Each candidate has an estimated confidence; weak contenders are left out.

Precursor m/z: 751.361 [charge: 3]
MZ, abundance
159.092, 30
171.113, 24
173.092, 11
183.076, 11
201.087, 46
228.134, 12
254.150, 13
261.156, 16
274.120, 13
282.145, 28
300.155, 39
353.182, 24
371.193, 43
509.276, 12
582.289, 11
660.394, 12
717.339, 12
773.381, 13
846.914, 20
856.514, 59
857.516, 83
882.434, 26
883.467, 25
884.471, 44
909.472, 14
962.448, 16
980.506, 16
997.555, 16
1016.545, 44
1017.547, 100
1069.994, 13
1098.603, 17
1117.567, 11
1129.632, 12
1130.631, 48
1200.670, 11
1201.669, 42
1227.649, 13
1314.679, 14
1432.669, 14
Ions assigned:
y2: 261.156
y5: 582.289
y8: 909.472
y9: 980.506
y10: 1117.567
y13: 1432.669
y14 2+: 773.381
y15 2+: 846.914
y16 2+: 882.434
y17 2+: 962.448
y20 2+: 1069.994
b2: 171.113
b3: 228.134
Call: LGGTC(cam)AFIDAEHALDVSYANK - very high, 99%
Theoretical neutral mass: 2251.0579 Da
Intensity explained: 20%
Bonds covered: 13 of 20
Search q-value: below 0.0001
Protein match: Protein RecA (recA, Q0KE78)
Protein positions: 95-115
Taxon: Cupriavidus necator
Probably mixed in: EAVAIC(cam)PVGTILEK [z=2] - b2 201.087, b3 300.155, b4 371.193, y6 660.394, y8 856.514, y9 1016.545, y10 1129.632, y11 1200.670

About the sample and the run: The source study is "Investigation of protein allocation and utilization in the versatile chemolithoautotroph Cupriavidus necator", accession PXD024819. Sample source (organism): Cupriavidus necator H16. Experimental condition: strain: H16 (DSM 428); genome: GCA_000009285.2; material: whole cells; setting: chemostat steady state; medium: minimal medium, ammonium limitation (fructose carbon source); dilution rate: 0.20 per hour. Proteins were proteolysed with trypsin. The instrument in this experiment was Q Exactive HF; ions were fragmented by HCD.